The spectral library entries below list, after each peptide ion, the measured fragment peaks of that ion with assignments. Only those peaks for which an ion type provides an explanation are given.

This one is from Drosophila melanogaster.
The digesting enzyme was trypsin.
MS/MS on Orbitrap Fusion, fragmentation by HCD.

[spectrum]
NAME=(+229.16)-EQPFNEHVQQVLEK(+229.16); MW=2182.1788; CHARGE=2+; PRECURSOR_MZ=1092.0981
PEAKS
1209.71[9] = y8
1111.54[20] = b7
1094.51[8] = b7-NH3
1072.66[10] = y7
974.48[23] = b6
973.59[23] = y6
845.43[8] = b5
731.40[11] = b4
717.47[13] = y4
618.40[12] = y3
556.27[11] = b7++
505.32[10] = y2
487.27[29] = b2
459.28[9] = a2
376.28[41] = y1
359.21[27] = b1
230.17[100] = tag ion
Assignment confidence: 0.99

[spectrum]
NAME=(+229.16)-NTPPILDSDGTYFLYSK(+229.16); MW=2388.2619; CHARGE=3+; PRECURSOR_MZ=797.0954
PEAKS
1340.69[5] = b11
1323.68[15] = y9 M+1
1322.68[12] = y9
1239.64[5] = b10
1182.62[9] = b9
1049.59[10] = y6
980.56[29] = b7
886.52[32] = y5
865.53[38] = b6
752.45[100] = b5
739.45[42] = y4
724.45[18] = a5
626.37[88] = y3
542.31[6] = b3
536.31[9] = int PPILD
463.31[77] = y2
445.26[62] = b2
417.27[10] = a2
376.28[49] = y1
344.21[14] = b1
318.09[4] = int DSD
311.14[7] = int YF
308.20[5] = int PPI
300.08[6] = int DSD-H2O
283.14[12] = int YF-CO
230.17[41] = tag ion
229.12[12] = int LD
203.07[12] = int DS
185.06[5] = int DS-H2O
175.07[5] = int DS-CO
159.08[5] = int GT
136.08[98] = immonium Y
120.08[27] = immonium F
Assignment confidence: 0.99

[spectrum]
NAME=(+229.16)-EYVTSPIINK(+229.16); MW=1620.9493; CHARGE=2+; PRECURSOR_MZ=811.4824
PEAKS
1263.75[10] = y9
1246.69[4] = b9
1132.65[10] = b8
1100.69[9] = y8
1019.56[21] = b7
1001.62[24] = y7
991.57[7] = a7
900.57[22] = y6
888.47[5] = b6-H2O
813.54[50] = y5
809.42[37] = b5
802.97[4] = p-NH3++
791.41[18] = b5-H2O
781.43[8] = a5
722.39[34] = b4
716.49[4] = y4
704.38[8] = b4-H2O
694.40[5] = a4
621.34[43] = b3
603.40[30] = y3
593.35[17] = a3
522.28[57] = b2
494.28[19] = a2
490.32[38] = y2
376.28[32] = y1
359.21[52] = b1
331.22[24] = a1
230.17[100] = tag ion
211.14[6] = int PI
183.15[5] = int PI-CO
Assignment confidence: 0.99